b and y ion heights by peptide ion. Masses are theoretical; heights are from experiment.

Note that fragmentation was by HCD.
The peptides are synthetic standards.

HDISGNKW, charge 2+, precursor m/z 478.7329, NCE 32
205.097 230 y1
253.093 999 b2
333.192 200 y2
366.177 380 b3
376.688 30 b7^2
447.235 40 y3
453.209 230 b4
504.257 50 y4
510.231 290 b5
591.289 120 y5
624.274 400 b6
704.373 140 y6
752.369 180 b7
819.400 170 y7

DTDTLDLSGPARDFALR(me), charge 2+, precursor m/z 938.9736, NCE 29
189.135 150 y1
217.082 10 b2
332.109 10 b3
433.157 30 b4
480.275 10 y8^2
508.785 20 y9^2
520.324 250 y4
552.301 50 y10^2
608.844 999 y11^2
661.268 30 b6
666.357 20 y12^2
773.423 669 y14^2
830.936 40 y15^2
881.460 719 y16^2
1242.596 20 b12
1357.623 210 b13
1575.729 30 b15
1688.813 110 b16

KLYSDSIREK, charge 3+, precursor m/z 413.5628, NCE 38
147.113 70 y1
242.186 40 b2
276.155 50 y2
304.158 90 b5^2
316.690 90 y5^2
374.203 30 y6^2
405.250 30 b3
417.719 50 y7^2
432.257 270 y3
492.282 20 b4
499.251 50 y8^2
545.341 180 y4
607.309 20 b5
632.373 689 y5
694.341 20 b6
747.400 380 y6
834.432 999 y7
997.495 250 y8

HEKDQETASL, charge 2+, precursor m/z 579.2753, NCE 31
110.071 470 H immonium
132.102 380 y1
219.134 999 y2
267.109 390 b2
434.693 280 b7^2
470.212 320 b8^2
513.728 230 b9^2
638.289 160 b5
767.332 500 b6
868.380 240 b7
939.417 260 b8
1020.484 190 y9